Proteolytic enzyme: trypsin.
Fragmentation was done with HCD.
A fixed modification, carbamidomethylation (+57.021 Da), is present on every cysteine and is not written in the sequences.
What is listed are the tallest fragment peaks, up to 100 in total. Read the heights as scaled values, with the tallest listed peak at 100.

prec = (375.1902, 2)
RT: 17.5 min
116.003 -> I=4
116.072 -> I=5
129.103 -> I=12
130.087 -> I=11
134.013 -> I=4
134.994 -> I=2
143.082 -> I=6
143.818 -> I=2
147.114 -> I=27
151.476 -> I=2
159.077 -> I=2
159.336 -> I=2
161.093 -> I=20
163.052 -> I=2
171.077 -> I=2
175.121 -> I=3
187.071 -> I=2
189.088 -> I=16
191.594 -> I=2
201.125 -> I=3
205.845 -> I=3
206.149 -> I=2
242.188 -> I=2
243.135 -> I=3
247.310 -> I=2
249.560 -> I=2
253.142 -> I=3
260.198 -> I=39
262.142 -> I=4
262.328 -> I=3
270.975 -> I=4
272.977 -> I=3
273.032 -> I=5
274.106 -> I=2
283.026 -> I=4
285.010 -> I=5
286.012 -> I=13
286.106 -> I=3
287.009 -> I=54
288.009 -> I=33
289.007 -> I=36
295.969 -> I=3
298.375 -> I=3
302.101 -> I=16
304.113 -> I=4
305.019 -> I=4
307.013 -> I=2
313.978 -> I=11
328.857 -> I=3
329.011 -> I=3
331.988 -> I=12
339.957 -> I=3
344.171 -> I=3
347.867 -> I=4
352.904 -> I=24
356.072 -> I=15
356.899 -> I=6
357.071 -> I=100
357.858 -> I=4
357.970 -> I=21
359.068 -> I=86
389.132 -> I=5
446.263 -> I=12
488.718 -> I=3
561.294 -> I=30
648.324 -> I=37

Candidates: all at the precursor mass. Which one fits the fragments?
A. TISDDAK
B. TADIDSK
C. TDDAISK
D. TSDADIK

Pick D, TSDADIK.

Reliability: high, 90%
Could also be: TSDADLK [very low, 10%]
Fragment assignments for the leading candidate: y1-18 = 129.103, y1-17 = 130.087, y1 = 147.114, a2 = 161.093, b2-18 = 171.077, b2 = 189.088, y2-18 = 242.188, y2 = 260.198, internal SDA = 274.106, b3-18 = 286.106, internal DAD = 302.101, b3 = 304.113, internal SDAD = 389.132, y4 = 446.263, y5 = 561.294, y6 = 648.324